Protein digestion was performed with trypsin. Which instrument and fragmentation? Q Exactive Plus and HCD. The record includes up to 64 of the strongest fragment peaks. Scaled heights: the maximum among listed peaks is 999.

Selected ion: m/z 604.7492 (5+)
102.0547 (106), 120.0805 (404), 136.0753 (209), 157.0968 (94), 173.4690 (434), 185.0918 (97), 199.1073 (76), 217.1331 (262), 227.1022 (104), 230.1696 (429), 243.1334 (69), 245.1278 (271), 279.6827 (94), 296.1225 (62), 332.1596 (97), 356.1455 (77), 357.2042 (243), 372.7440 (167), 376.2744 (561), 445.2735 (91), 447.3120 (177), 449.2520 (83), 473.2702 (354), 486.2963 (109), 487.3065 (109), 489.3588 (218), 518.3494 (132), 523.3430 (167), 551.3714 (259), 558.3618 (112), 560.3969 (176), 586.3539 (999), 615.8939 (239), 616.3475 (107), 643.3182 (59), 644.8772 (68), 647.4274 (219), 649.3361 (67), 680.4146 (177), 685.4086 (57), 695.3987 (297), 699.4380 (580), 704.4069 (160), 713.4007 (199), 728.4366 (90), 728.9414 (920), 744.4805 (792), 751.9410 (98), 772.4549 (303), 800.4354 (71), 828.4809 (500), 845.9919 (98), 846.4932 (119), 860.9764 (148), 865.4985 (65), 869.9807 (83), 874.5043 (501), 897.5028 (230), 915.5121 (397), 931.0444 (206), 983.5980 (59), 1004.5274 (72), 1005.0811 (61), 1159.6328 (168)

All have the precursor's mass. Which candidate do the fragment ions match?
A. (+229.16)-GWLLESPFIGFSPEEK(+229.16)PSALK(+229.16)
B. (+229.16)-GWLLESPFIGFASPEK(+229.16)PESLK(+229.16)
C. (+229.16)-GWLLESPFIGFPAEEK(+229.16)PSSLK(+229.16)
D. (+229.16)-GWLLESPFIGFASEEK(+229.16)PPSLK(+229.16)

A - (+229.16)-GWLLESPFIGFSPEEK(+229.16)PSALK(+229.16). Totals of matched b and y ions: 21 for A, 12 for B, 12 for C and 12 for D.

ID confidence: 99%
Peak annotations:
| m/z | ion |
|---|---|
| 586.35 | b3 |
| 728.94 | y9++ |
| 744.48 | y5 |
| 699.44 | b4 |
| 376.27 | y1 |
| 874.50 | y12++ |
| 828.48 | b5 |
| 230.17 | tag ion |
| 120.08 | imm(F) |
| 915.51 | b6 |
| 473.27 | b2 |
| 772.45 | y10++ |
| 245.13 | int. PF |
| 217.13 | int. PF-CO |
| 551.37 | y6++ |
| 615.89 | y7++ |
| 897.50 | b6-H2O |
| 647.43 | y4 |
| 489.36 | y2 |
| 931.04 | y13++ |
| 713.40 | int. PEEK(+229.16) |
| 680.41 | y8++ |
| 560.40 | y3 |
| 1159.63 | b8 |
| 372.74 | y5++ |
| 846.49 | y11++ iso1 |
| 558.36 | a3 |
| 487.31 | int. EK(+229.16) |
| 486.30 | y9+++ |
| 616.35 | int. EEK(+229.16) |
| 102.05 | imm(E) |
| 227.10 | int. PE |
| 845.99 | y11++ |
| 185.09 | int. SP |
| 332.16 | int. SPF |
| 157.10 | int. SP-CO |
| 445.27 | a2 |
| 356.15 | int. PEE |
| 199.11 | int. PE-CO |
| 243.13 | int. LE |
| 649.34 | int. PFIGFS |
| 865.50 | y12-H2O++ |